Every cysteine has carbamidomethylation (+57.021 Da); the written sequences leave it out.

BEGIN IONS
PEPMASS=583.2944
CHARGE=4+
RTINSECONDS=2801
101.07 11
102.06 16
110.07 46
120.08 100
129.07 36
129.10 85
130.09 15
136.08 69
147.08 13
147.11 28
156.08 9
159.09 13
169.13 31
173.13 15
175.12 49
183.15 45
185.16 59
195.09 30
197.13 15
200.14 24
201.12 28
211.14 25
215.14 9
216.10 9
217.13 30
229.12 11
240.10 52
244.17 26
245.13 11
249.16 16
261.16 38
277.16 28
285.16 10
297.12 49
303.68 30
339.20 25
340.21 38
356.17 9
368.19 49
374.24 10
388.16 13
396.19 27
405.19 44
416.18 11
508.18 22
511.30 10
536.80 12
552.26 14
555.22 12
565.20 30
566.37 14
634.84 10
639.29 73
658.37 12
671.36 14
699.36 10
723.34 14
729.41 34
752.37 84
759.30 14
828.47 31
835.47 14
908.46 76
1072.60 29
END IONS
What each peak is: 147.11 (y1) | 261.16 (y2) | 374.24 (y3) | 511.30 (y4) | 658.37 (y5) | 729.41 (y6) | 828.47 (y7) | 1072.60 (y9) | 536.80 (y9++) | 671.36 (b6) | 129.10 (y1-H2O) | 130.09 (y1-NH3) | 185.16 (a2) | 356.17 (internal AFH) | 388.16 (internal SHY) | 699.36 (internal PFVAFH) | 101.07 (Q immonium) | 110.07 (H immonium) | 120.08 (F immonium) | 136.08 (Y immonium)
Possible sequences: {"VISHYAGQDATDPFVAFHINK": 0.90}
Modified residues: none
Monoisotopic mass: 2329.1491 Da
Bond coverage: 9 of 20
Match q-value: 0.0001
Source protein: Acyl-CoA (8-3)-desaturase (FADS1, O60427)
Position in protein: 58-78
Protein's organism: Homo sapiens
Precursor neutral mass: 2329.148 Da

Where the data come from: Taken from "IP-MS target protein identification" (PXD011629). Experimental condition: material: SDS-PAGE gel band of immunoprecipitate; treatment: immunoprecipitation with monoclonal antibody; extract: antibody pull-down, in-gel digest. Digestion enzyme: trypsin. Fragmentation method: HCD.